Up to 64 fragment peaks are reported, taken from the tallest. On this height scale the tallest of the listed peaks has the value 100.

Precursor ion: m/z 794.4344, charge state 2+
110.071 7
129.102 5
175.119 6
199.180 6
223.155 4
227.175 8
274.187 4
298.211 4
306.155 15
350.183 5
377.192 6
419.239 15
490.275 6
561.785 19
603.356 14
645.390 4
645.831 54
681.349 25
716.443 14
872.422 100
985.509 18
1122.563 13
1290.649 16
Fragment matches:
mz,ion
872.422,y7
645.831,y11++
681.349,y12++
561.785,y9++
985.509,y8
1290.649,y11
306.155,int(PAH)
419.239,int(PAHL)
603.356,b6
716.443,b7
1122.563,y9
227.175,b2
110.071,imm(H)
199.180,a2
175.119,y1
377.192,int(APAH)
298.211,b3
Assignment: LLAPAHLPQEQSQR, 90%
Molecular formula: C69H114N22O21
Mass error: +0.9 ppm
Matched intensity: 92%
Protein's organism: Frankia alni
Precursor neutral mass: 1586.854 Da
Order not fixed by the main ion series: P4-A5, P8-Q13

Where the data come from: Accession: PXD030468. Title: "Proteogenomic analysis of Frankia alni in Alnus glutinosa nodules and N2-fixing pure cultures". This one is from Frankia alni. Sample conditions: strain: ACN14a. Proteins were cut into peptides with trypsin. Measured on Q Exactive HF.